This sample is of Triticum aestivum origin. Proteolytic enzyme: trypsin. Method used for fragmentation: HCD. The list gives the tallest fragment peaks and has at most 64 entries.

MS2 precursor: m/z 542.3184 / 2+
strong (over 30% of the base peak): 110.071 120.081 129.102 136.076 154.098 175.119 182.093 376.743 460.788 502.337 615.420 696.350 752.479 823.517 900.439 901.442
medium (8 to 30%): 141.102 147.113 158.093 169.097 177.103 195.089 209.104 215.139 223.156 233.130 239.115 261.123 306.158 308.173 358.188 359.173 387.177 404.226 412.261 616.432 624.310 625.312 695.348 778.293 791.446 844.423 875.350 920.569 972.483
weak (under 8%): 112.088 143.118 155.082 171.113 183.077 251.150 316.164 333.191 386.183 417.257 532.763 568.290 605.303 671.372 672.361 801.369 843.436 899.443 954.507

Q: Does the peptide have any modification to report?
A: None.

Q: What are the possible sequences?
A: YPAHITLLR, 0.99

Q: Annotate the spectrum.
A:
110.071 → Imm-H
112.088 → Imm-R-NH3
136.076 → Imm-Y
158.093 → y1-NH3+
175.119 → y1+
233.130 → a2+
261.123 → b2+
306.158 → internal PAH
376.743 → y6++
412.261 → y7++
460.788 → y8++
502.337 → y4+
615.420 → y5+
752.479 → y6+
823.517 → y7+
920.569 → y8+

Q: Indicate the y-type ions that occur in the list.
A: y1, y4, y5, y6, y7 and y8.